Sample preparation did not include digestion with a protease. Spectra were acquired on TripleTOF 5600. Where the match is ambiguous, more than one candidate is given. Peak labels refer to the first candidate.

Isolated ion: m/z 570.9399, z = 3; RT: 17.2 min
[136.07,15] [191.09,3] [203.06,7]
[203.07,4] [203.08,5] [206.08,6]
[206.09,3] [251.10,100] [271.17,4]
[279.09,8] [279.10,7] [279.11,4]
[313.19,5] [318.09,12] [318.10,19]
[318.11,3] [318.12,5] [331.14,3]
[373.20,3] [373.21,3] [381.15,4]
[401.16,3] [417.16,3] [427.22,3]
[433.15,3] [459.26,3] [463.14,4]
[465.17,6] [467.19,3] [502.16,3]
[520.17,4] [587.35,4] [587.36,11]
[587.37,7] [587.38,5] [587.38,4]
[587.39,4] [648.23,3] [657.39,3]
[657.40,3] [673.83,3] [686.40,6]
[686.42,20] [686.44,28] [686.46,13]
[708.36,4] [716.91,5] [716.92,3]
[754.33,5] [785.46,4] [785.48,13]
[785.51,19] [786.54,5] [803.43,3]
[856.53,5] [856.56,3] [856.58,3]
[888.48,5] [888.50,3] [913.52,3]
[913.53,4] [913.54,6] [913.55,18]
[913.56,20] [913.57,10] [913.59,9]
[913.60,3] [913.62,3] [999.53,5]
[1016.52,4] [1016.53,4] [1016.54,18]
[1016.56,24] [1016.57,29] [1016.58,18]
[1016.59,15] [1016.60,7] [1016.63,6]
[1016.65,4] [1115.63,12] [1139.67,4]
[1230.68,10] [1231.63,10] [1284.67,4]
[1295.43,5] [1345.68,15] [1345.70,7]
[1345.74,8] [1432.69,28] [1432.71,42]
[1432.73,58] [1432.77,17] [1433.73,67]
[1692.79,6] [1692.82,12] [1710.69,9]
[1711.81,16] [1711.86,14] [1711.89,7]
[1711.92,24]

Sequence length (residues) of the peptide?
It contains 16 residues.

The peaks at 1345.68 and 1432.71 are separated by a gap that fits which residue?
The gap comes to 87.03. The residue that fits is serine (S), residue mass 87.03.

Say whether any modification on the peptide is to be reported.
No, none to report.

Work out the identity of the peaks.
587.36: y5
686.44: y6 +V
785.51: y7 +V
856.53: y8 +A
913.56: y9 +G
1016.57: y10 +C
1115.63: y11 +V
1230.68: y12 +D
1345.68: y13 +D
1432.71: y14 +S
279.10: b2 +DY
999.53: y10-NH3
708.36: y14-NH3^2+
463.14: b4-H2O
251.10: a2
313.19: internal-VVN
318.10: internal-SDD
318.11: internal-DVC
136.07: Y immonium
1433.73: y14 13C

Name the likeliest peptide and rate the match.
DYSDDVCGAVVNVRAK (0.99)